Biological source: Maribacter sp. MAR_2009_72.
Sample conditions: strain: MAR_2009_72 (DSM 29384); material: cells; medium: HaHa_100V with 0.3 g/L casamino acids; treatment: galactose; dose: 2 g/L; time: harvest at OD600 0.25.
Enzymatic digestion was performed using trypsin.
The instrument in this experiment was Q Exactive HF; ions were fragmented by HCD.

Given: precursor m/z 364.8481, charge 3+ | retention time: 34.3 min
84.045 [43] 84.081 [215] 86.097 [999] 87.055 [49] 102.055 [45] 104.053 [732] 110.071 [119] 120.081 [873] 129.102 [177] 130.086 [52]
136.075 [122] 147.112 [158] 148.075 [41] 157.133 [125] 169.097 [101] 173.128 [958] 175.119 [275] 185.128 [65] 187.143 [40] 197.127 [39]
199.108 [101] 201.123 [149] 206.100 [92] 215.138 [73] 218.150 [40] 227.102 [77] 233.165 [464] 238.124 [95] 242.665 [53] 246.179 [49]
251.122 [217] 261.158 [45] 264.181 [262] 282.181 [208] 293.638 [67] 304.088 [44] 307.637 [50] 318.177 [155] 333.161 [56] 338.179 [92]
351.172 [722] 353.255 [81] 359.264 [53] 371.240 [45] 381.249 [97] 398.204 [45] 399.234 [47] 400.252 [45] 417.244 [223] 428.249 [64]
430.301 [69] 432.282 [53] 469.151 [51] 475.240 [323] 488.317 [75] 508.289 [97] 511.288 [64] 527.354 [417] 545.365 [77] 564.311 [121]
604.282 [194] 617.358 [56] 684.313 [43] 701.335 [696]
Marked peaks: 175.119 = y1+, 338.179 = y2+, 475.240 = y3+, 238.124 = y3++, 604.282 = y4+, 701.335 = y5+, 351.172 = y5++, 293.638 = y4-H2O++, 684.313 = y5-NH3+, 251.122 = a2+, 199.108 = int. PE-CO, 227.102 = int. PE, 233.165 = int. FI-CO, 261.158 = int. FI, 84.045 = Imm-E-H2O, 86.097 = Imm-L/I, 102.055 = Imm-E, 104.053 = Imm-M, 110.071 = Imm-H, 120.081 = Imm-F, 136.075 = Imm-Y
Candidate peptides: {"MFIPEHYR": "99%"}
Mods: none | Elemental formula: C51H73N13O12S | Calculated mass: 1091.5222 Da | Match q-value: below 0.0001 | Precursor neutral mass: 1091.522 Da | Residues the ladder does not order: M1-I3